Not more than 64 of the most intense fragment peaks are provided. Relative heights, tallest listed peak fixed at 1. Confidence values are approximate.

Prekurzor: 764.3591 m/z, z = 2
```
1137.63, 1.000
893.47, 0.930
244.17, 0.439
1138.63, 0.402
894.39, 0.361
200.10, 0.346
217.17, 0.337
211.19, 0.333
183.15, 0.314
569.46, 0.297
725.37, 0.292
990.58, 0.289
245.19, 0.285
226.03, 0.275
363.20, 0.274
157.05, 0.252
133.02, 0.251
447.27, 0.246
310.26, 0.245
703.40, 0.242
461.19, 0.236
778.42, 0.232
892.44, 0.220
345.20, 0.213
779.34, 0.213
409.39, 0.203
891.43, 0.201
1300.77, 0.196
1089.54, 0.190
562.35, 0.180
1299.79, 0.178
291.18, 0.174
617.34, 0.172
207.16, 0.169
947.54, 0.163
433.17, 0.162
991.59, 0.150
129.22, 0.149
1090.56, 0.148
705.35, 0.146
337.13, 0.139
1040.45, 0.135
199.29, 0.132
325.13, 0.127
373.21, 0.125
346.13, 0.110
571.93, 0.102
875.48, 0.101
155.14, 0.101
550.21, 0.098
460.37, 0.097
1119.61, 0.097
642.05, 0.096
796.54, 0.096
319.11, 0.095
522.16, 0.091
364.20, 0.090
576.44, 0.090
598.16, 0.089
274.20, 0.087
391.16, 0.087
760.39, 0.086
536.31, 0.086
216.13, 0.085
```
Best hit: VGSFPFPAYEGGKGD (prob. 0.99)
Mods: none
Molecular formula: C71H98N16O22
Theoretical neutral mass: 1526.7042 Da
Precursor mass error: -0.3 ppm
Share of listed intensity explained: 46%
Source protein: Extracellular solute-binding protein family 1 (Ccel_1133, B8HZZ0)
Residues: 317-331
Taxon: Ruminiclostridium cellulolyticum
Precursor neutral mass: 1526.704 Da
Peptide ends: one end was not made by the enzyme
Interpreted peaks: a2 at 129.22; b2 at 157.05; a3 at 216.13; b3 at 244.17; y3 at 319.11; y7^2 or a4 at 363.20; b4-H2O at 373.21; b4 at 391.16; y5 at 433.17; y9^2 at 447.27; a5 at 460.37; y6 at 562.35; y11^2 at 569.46; b6-H2O at 617.34; y7 at 725.37; y8-H2O at 778.42; y8 at 796.54; y9-H2O at 875.48; y9 at 893.47; y9 13C at 894.39; y10 at 1040.45; y11 at 1137.63; y11 13C at 1138.63

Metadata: Recorded for this sample: organism: Ruminiclostridium cellulolyticum + Desulfovibrio vulgaris + Methanospirillum hungatei + Methanosaeta concilii; strain: H10 + Hildenborough + JF-1 + GP6; material: cells (quad-culture cell pellet); medium: modified VM medium with 10 g/L cellulose. Enzyme: trypsin. The instrument was LTQ Orbitrap Elite, and the fragmentation method was HCD. Fragment masses are of low resolution, good to about 0.5 m/z.